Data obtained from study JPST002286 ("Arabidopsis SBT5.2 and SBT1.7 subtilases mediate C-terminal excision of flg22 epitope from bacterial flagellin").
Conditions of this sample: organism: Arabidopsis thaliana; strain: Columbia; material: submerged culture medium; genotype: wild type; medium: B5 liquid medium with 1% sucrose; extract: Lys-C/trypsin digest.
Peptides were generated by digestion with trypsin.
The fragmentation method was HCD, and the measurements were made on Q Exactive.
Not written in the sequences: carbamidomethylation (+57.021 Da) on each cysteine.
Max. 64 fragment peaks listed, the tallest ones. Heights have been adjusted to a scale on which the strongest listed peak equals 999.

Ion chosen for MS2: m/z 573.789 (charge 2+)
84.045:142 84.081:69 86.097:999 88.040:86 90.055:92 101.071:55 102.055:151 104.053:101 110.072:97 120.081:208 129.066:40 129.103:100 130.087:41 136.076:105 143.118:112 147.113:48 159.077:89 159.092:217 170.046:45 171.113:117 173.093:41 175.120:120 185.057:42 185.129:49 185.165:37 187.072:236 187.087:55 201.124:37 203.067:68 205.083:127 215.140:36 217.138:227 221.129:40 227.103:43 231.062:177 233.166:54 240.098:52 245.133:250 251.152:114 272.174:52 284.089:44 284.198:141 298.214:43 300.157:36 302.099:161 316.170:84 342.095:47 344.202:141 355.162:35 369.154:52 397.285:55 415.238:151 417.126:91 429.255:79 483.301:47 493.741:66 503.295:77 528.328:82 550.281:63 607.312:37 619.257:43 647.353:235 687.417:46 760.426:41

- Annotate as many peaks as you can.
  84.045 imm E-H2O, 86.097 imm L/I, 88.040 imm D, 90.055 y1+, 102.055 imm E, 104.053 imm M, 187.072 y2-H2O+, 205.083 y2+, 217.138 a2+, 245.133 b2+, 284.198 internal-LVA, 298.214 internal-ALL, 300.157 internal-LGE, 302.099 y3-H2O+, 344.202 b3+, 397.285 internal-LVAL, 415.238 b4+, 417.126 internal-GEDD, 528.328 b5+, 619.257 y6+

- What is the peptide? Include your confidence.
  MLVALLGEDDA, secure, 99%

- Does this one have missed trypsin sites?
  No.

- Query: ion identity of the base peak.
  Identity of m/z 86.097: imm L/I - the immonium ion of leucine or isoleucine.

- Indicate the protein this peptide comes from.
  Annexin D1 (ANN1, Q9SYT0, Arabidopsis thaliana), residues 307 to 317; it is shared, with other genes numbering 1.

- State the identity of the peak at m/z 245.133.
  It is b2+ at m/z 245.133: the first 2 residues (ML), charge 1+.